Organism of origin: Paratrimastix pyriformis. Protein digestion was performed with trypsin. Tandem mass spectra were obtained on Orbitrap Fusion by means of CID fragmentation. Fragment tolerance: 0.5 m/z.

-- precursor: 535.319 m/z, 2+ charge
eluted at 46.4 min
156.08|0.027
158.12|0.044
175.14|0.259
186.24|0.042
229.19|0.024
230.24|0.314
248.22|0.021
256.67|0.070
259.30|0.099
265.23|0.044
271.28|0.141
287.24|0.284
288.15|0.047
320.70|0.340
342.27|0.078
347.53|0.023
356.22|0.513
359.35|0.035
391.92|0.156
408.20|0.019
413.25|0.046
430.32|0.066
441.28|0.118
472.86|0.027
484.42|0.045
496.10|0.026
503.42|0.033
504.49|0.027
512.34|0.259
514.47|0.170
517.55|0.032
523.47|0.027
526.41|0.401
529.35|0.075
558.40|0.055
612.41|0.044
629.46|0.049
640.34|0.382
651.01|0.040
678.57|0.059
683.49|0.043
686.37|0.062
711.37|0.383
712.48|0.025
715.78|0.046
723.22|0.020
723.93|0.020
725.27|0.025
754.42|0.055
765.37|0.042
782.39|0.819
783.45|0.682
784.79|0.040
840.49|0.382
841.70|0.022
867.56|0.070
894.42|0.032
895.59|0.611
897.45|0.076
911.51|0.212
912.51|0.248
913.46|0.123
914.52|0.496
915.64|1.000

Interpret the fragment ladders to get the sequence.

The precursor sits at m/z 535.319 with charge 2+, so the neutral mass is 1068.623 Da.

y series, read from the C-terminus, starting from water plus a proton (19.018):
y1 175.14: +156.12 = R
y3 359.35: +184.21 = a gap that fits A + L/I, or P + S (order open)
y4 430.32: +70.97 = A
y5 558.40: +128.08 = Q
y6 629.46: +71.06 = A
y7 686.37: +56.91 = G
y8 783.45: +97.08 = P
MH+ exceeds the last y ion by 286.18, corresponding to G with the terminal +229.16

b fragments, read from the N-terminus, starting with one proton (1.007):
b1 287.24: +286.23 = G with the terminal +229.16
b3 441.28: +154.04 = a gap that fits G + P (order open)
b4 512.34: +71.06 = A
b5 640.34: +128.00 = Q
b6 711.37: +71.03 = A
b7 782.39: +71.02 = A
b8 895.59: +113.20 = L/I
From the last b ion to the whole peptide (MH+ - H2O): 156.03 = R

Match = [+229.1629]-GPGAQAALR, mass (calc.) = 1068.624 Da. The steps do not tell L from I, so the letters chosen there are not shown by the ladders.

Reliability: 99%
Peak identities: y1 175.14, y3 359.35, y4 430.32, y5 558.40, y6 629.46, y7 686.37, y8 783.45, b1 287.24, b3 441.28, b4 512.34, b5 640.34, b6 711.37, b7 782.39, b8 895.59, y1-NH3 158.12, y3-NH3 342.27, a1 259.30, a2 356.22, a7 754.42, a8 867.56, y2-NH3 or y5-NH3(2+) 271.28, precursor-H2O(2+) 526.41, b6+i 712.48